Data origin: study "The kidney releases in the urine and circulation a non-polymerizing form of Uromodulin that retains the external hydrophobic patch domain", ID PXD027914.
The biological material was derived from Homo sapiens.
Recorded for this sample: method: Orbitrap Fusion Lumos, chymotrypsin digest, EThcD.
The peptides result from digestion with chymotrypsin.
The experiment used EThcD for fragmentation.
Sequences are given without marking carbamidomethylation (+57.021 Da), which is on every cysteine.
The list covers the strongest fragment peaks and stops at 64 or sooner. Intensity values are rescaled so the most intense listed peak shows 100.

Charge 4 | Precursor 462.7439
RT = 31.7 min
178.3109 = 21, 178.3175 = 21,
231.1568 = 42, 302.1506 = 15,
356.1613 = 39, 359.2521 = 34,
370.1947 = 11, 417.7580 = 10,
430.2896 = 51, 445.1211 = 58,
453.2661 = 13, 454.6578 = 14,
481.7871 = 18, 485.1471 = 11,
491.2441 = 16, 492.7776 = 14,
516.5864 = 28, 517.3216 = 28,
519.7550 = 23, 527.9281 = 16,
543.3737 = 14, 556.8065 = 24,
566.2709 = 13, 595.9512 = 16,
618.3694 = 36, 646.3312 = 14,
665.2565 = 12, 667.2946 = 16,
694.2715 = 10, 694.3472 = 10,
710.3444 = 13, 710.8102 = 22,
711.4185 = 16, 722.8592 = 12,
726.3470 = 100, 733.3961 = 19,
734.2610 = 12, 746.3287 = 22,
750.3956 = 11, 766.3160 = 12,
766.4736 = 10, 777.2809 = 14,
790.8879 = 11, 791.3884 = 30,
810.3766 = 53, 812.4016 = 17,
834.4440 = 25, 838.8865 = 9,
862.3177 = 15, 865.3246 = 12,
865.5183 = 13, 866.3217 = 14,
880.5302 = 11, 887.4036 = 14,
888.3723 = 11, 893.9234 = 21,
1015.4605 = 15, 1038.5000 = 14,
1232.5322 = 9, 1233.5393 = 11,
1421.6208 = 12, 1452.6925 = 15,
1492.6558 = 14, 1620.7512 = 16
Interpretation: RQKLGPHAGDVEGHLSF (probable)
Formula: C81H126N26O24
Theoretical neutral mass: 1846.9438 Da
Mass error: +1.4 ppm
Measured neutral mass: 1846.946 Da
Stretches of unproven order: R1-K3, G5-H7, A8-G9, D10-H14, L15-F17
Fragment assignments: 417.7580 is c7²⁺, 430.2896 is c3, 481.7871 is c9²⁺, 543.3737 is c4, 710.3444 is z14²⁺, 750.3956 is c14²⁺, 887.4036 is z8, 1015.4605 is z10